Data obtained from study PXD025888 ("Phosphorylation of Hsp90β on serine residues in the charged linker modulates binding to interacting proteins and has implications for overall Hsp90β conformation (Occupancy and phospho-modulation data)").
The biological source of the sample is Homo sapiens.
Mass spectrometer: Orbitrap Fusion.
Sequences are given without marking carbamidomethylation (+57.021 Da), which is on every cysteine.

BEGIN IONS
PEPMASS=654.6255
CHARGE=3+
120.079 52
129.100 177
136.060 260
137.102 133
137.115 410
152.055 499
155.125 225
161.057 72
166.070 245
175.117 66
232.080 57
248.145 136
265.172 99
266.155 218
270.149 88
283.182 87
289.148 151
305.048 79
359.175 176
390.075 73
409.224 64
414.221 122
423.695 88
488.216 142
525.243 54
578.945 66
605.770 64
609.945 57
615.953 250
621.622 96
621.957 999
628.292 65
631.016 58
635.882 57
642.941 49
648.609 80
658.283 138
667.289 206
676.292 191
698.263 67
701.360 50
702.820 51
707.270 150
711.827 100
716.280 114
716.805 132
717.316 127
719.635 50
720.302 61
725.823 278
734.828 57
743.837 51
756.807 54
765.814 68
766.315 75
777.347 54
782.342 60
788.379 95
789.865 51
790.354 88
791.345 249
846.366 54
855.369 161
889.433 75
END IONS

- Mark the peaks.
  155.125: y1+ +K[+8.0142], 283.182: y2+ +Q, 414.221: y3+ +M, 701.360: y6+ +TSV, 889.433: y8+ +TS, 289.148: b4++, 137.115: y1-H2O+, 265.172: y2-H2O+, 266.155: y2-NH3+, 359.175: b6-H3PO4++, 423.695: b7-H3PO4++, 488.216: b8-H3PO4++, 676.292: b12-H3PO4++, 716.280: b12-H2O++, 725.823: b13-H3PO4++, 765.814: b13-H2O++, 791.345: b14-H3PO4++, 855.369: b15-H3PO4++, 621.957: parent-H3PO4+++, 648.609: parent-H2O+++, 766.315: b13-H2O++ isotope

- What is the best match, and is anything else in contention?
  ER[+10.0083]R[+10.0083]DAS[+79.9663]EETSTSVMQK[+8.0142]
Reliability: secure

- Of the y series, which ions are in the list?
  y1, y2, y3, y6 and y8.

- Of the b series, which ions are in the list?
  b4.

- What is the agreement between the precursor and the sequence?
  The m/z should be 654.6258 in theory, so the error is -0.5 ppm.

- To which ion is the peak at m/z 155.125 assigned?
  The peak at m/z 155.125 belongs to y1+, i.e. the last residue (K), charge 1+.